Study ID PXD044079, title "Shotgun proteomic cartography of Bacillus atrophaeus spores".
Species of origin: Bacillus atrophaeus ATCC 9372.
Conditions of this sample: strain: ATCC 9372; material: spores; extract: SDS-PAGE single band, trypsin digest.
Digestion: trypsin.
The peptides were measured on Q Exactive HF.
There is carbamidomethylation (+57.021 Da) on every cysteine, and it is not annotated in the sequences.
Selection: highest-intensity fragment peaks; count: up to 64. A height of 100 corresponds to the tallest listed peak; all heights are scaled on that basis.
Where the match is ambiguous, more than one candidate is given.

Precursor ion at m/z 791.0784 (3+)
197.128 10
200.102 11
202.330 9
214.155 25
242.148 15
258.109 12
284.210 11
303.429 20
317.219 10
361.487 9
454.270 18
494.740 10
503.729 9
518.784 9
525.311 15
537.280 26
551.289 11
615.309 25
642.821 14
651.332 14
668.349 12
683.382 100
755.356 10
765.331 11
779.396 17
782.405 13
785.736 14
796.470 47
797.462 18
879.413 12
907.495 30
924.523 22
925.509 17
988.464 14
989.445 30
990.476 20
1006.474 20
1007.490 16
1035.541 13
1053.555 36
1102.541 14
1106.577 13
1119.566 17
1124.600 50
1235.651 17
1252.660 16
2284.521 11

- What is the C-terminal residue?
  Lysine, symbol K.

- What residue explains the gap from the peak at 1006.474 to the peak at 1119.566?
  Gap: 113.092 | Match: leucine or isoleucine (L/I) | Residue mass: 113.084

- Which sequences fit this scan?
  1) QLGEKSEYALQAEQLGTAHAVK - 0.99

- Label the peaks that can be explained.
  317.219 is y(3), 454.270 is y(4), 525.311 is y(5), 683.382 is y(7), 796.470 is y(8), 924.523 is y(9), 1053.555 is y(10), 1124.600 is y(11), 1252.660 is y(12), 242.148 is b(2), 1006.474 is b(9), 1119.566 is b(10), 907.495 is y(9)-NH3, 1035.541 is y(10)-H2O, 1106.577 is y(11)-H2O, 1235.651 is y(12)-NH3, 755.356 is b(7)-NH3, 988.464 is b(9)-H2O, 989.445 is b(9)-NH3, 494.740 is b(9)-H2O^2, 1102.541 is b(10)-NH3, 551.289 is b(10)-H2O^2, 615.309 is b(11)-H2O^2, 651.332 is b(12)-NH3^2, 214.155 is a(2), 200.102 is internal QA, 258.109 is internal EQ